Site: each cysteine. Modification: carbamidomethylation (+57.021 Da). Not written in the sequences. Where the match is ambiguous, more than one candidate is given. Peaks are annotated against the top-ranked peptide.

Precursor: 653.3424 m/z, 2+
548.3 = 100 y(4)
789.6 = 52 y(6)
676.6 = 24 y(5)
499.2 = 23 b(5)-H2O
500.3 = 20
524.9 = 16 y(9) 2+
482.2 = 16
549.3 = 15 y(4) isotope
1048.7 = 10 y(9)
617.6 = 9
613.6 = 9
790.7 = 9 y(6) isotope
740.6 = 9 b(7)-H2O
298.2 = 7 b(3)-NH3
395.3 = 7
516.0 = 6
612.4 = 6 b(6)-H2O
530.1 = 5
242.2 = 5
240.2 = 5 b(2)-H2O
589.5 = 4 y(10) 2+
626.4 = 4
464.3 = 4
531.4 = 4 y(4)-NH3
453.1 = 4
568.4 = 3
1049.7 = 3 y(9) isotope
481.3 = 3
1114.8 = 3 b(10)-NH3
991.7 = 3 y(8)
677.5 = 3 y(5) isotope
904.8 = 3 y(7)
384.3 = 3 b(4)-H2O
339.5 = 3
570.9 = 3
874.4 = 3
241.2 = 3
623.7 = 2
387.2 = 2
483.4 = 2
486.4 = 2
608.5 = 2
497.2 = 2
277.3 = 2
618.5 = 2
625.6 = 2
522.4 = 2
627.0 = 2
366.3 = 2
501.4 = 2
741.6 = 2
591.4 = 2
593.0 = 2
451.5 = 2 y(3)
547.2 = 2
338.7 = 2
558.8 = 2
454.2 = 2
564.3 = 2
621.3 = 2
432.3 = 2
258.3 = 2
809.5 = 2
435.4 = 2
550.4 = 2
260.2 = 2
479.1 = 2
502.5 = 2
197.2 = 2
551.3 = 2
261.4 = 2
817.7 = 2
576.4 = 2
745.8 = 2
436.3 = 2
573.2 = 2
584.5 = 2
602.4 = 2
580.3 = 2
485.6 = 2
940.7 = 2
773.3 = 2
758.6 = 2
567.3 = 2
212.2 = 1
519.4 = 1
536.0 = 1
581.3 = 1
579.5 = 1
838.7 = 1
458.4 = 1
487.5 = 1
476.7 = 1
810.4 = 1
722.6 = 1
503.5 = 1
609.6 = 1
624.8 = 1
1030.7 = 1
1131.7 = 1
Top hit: QEGSDLKPYLR (confident, 99%)
Calculated monoisotopic mass: 1304.6725 Da
Precursor error: -1.7 ppm
Share of listed intensity explained: 58%
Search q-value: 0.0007
Source protein: Protein timeless (tim, P49021)
Location: 671-681
Species: Drosophila melanogaster
Neutral mass: 1304.670 Da
Order not shown by the fragments: Y9-R11

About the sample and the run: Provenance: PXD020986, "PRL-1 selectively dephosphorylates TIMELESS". The sample originates from Drosophila melanogaster. The sample was digested using trypsin. Instrument = LTQ Orbitrap Elite; fragmentation = CID. MS2 resolution: low (0.5 m/z tolerance).